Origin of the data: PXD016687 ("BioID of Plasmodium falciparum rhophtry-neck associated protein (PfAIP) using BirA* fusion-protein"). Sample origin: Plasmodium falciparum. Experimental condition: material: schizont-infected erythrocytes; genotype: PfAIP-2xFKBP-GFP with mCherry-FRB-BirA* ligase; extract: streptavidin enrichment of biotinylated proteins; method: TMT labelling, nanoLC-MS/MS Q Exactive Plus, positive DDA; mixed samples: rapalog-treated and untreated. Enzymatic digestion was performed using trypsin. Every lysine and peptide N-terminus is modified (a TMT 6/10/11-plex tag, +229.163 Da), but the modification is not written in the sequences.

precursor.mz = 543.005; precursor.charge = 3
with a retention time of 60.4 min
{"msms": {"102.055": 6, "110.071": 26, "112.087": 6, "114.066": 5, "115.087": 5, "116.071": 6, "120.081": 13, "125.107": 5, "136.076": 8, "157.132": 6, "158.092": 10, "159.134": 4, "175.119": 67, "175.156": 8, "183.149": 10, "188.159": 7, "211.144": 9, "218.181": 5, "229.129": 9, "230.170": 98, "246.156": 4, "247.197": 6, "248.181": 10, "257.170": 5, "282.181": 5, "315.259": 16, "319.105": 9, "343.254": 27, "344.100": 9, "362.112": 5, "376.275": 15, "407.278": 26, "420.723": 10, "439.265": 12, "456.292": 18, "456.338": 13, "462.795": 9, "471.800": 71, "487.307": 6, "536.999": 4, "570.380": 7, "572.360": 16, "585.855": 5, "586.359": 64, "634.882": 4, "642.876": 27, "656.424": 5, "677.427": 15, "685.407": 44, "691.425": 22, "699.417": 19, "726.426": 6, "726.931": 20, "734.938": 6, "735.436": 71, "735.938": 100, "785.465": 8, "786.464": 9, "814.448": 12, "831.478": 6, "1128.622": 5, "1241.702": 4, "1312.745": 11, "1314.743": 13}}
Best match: LLNDEKPLAR
P(correct): 99%
Matched intensity: 56%; Cleavages seen: 9 of 9; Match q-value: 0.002; Source protein: Transportin (PFTRN, Q8WSV8); Residues: 588-597; Residues the ladder does not order: none
Peak assignments: y1 (175.119); y2 (246.156); y4 (456.292); y5^2 (407.278); y6^2 (471.800); y9^2 (642.876); b1 (343.254); b2 (456.338); b3 (570.380); b4 (685.407); b5 (814.448); b6^2 (586.359); b7^2 (634.882); b8^2 (691.425); y1-17 (158.092); y2-17 (229.129); y4-17 (439.265); y6-18^2 (462.795); a1 (315.259); prec-18^3 (536.999); int. PL-28 (183.149); int. PL (211.144); int. PLA (282.181); int. EK (487.307); imm(E) (102.055); imm(R-17) (112.087); whole tag (230.170)